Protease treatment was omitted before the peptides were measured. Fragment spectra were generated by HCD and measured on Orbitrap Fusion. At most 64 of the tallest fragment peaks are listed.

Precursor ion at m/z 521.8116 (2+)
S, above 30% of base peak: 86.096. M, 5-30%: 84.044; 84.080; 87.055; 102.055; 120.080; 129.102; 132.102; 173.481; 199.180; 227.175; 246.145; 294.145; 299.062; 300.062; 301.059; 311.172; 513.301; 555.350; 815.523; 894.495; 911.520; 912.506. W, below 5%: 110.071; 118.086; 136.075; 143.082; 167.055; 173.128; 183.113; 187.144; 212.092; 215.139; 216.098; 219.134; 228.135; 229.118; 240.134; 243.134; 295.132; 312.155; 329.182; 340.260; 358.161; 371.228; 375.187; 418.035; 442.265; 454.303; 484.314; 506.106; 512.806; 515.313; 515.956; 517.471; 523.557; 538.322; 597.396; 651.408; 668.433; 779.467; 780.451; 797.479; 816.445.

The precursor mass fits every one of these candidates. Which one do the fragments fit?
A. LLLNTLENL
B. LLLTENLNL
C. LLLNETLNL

The answer is A, LLLNTLENL.

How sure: 0.99
Fragment annotation: 84.044 (imm E-H2O); 86.096 (imm L/I); 87.055 (imm N); 102.055 (imm E); 132.102 (y1); 187.144 (int TL-CO); 199.180 (a2); 215.139 (int TL); 216.098 (int NT); 227.175 (b2); 228.135 (y2-H2O); 229.118 (y2-NH3); 243.134 (int LE); 246.145 (y2); 311.172 (int LNT-H2O); 329.182 (int LNT); 340.260 (b3); 358.161 (y3-NH3); 375.187 (y3); 442.265 (int LLNT); 454.303 (b4); 512.806 (parent-H2O(2+)); 513.301 (parent-NH3(2+)); 538.322 (b5-NH3); 555.350 (b5); 651.408 (b6-NH3); 668.433 (b6); 779.467 (b7-H2O); 780.451 (b7-NH3); 797.479 (b7); 816.445 (y7); 894.495 (b8-NH3); 911.520 (b8); 912.506 (y8-NH3)